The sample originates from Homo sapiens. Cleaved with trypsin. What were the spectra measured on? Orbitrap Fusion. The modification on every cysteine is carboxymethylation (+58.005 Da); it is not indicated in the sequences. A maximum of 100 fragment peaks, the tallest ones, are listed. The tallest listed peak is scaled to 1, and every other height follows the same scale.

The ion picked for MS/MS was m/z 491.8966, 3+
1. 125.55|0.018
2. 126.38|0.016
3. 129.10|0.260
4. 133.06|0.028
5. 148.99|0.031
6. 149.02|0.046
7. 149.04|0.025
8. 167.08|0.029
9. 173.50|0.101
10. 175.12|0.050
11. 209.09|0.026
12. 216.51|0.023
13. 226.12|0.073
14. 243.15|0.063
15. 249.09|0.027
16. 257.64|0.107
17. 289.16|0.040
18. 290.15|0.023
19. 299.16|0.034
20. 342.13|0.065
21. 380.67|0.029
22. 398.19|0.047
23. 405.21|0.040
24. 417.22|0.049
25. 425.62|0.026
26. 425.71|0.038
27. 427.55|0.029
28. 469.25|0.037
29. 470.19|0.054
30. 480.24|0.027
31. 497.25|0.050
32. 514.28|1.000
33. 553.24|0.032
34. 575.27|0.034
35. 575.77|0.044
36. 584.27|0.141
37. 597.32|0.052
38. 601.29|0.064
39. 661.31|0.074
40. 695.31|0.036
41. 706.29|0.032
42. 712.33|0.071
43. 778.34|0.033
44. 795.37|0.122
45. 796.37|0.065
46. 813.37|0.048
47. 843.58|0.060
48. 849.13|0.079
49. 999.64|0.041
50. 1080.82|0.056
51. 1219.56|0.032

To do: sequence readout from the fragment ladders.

The precursor's neutral mass is 1472.668 Da, given m/z 491.8966 and charge 3+.

y fragments, read from the C-terminus, starting with one water and one proton (19.018):
y1 175.12: +156.10 = R
y2 289.16: +114.04 = N
y3 417.22: +128.06 = Q
y4 514.28: +97.06 = P
y5 661.31: +147.03 = M(+15.99)
Whole peptide (MH+) minus the last y ion: 812.37 = a gap of unknown composition

b ladder from the N-terminus, baseline proton = 1.007:
b2 243.15: +242.14 = a gap that could be E + L/I, or K + N
b4 469.25: +226.10 = a gap that could be E + P
b5 584.27: +115.02 = D
b6 712.33: +128.06 = Q
b7 813.37: +101.04 = T

Sequence with mass gaps: [242.14 Da][226.10 Da]DQTM(ox)PQNR.

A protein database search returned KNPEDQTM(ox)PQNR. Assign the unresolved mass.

KN accounts for the 242.14 gap (calc. 242.138).
PE accounts for the 226.10 gap (calc. 226.095).
Total: 1472.668 Da calculated, 1472.668 Da from the precursor.

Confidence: near certain
Peak annotations: 175.12 is y1 | 226.12 is b2-17 | 243.15 is b2 | 249.09 is int(TM(ox)) | 257.64 is y4(2+) | 289.16 is y2 | 342.13 is int(PED) | 398.19 is b7-18(2+) | 417.22 is y3 | 469.25 is b4 | 470.19 is int(PEDQ) | 497.25 is y4-17 | 514.28 is y4 | 584.27 is b5 | 597.32 is y5-64 | 661.31 is y5 | 695.31 is b6-17 | 712.33 is b6 | 795.37 is b7-18 | 796.37 is b7-17 | 813.37 is b7